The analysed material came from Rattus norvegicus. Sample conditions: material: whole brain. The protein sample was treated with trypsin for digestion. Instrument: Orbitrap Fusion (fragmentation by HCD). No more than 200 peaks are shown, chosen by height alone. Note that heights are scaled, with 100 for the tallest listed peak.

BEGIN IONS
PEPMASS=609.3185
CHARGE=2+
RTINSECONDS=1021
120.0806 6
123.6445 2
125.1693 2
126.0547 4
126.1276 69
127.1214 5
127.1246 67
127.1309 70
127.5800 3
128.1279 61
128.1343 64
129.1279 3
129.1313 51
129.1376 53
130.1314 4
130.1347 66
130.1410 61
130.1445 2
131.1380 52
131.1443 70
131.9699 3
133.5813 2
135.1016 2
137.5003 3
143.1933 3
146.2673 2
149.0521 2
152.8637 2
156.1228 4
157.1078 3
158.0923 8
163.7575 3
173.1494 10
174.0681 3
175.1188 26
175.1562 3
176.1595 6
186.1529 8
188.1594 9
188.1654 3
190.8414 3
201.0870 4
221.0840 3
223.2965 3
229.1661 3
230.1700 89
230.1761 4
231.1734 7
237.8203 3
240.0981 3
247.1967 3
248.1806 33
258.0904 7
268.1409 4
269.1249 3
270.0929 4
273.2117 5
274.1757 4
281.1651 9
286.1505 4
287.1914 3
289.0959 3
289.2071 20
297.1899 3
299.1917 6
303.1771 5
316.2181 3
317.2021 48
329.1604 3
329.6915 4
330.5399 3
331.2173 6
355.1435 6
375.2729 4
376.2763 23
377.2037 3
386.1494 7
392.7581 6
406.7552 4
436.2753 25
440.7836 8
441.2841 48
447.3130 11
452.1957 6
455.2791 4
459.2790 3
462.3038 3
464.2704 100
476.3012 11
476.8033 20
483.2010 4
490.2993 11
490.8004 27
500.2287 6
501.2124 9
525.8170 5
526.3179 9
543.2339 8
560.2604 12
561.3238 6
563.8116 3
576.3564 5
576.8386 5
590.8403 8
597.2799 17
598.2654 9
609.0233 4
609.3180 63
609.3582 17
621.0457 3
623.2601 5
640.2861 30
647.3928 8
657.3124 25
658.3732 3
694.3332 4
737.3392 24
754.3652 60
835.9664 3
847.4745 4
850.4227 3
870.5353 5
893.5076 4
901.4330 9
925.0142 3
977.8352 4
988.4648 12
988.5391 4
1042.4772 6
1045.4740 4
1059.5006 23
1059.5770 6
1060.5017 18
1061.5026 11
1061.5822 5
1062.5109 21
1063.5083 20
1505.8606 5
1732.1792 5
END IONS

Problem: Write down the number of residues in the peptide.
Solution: Residue count: 8.

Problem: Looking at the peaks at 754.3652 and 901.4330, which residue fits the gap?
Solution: A difference of 147.0678 is observed; it matches phenylalanine (F), residue mass 147.0684.

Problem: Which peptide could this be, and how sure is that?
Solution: (tmt)-SFPPPC(cam)QR - high, 99%

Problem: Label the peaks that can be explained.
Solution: 175.1188 -> y(1); 303.1771 -> y(2); 560.2604 -> y(4); 657.3124 -> y(5); 329.1604 -> y(5)^2; 754.3652 -> y(6); 901.4330 -> y(7); 317.2021 -> b(1); 464.2704 -> b(2); 561.3238 -> b(3); 658.3732 -> b(4); 157.1078 -> y(1)-H2O; 158.0923 -> y(1)-NH3; 286.1505 -> y(2)-NH3; 543.2339 -> y(4)-NH3; 640.2861 -> y(5)-NH3; 737.3392 -> y(6)-NH3; 289.2071 -> a(1); 436.2753 -> a(2); 609.3180 -> parent^2; 355.1435 -> int PPC(cam); 386.1494 -> int PC(cam)Q; 452.1957 -> int PPPC(cam); 483.2010 -> int PPC(cam)Q; 120.0806 -> imm(F); 230.1700 -> intact tag; 126.1276 -> reporter ion; 127.1214 -> reporter ion; 127.1246 -> reporter ion; 127.1309 -> reporter ion; 128.1279 -> reporter ion; 128.1343 -> reporter ion; 129.1279 -> reporter ion; 129.1313 -> reporter ion; 129.1376 -> reporter ion; 130.1314 -> reporter ion; 130.1347 -> reporter ion; 130.1410 -> reporter ion; 130.1445 -> reporter ion; 131.1380 -> reporter ion; 131.1443 -> reporter ion; 231.1734 -> intact tag iso1

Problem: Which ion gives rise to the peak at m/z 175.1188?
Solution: The identity of the m/z 175.1188 peak is y(1): the last residue (R), charge 1+.

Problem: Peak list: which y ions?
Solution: y1, y2, y4, y5, y6 and y7.

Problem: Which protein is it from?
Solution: Endothelin receptor type B (Ednrb, P21451), residues 85 to 92.

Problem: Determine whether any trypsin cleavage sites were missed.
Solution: The peptide contains none.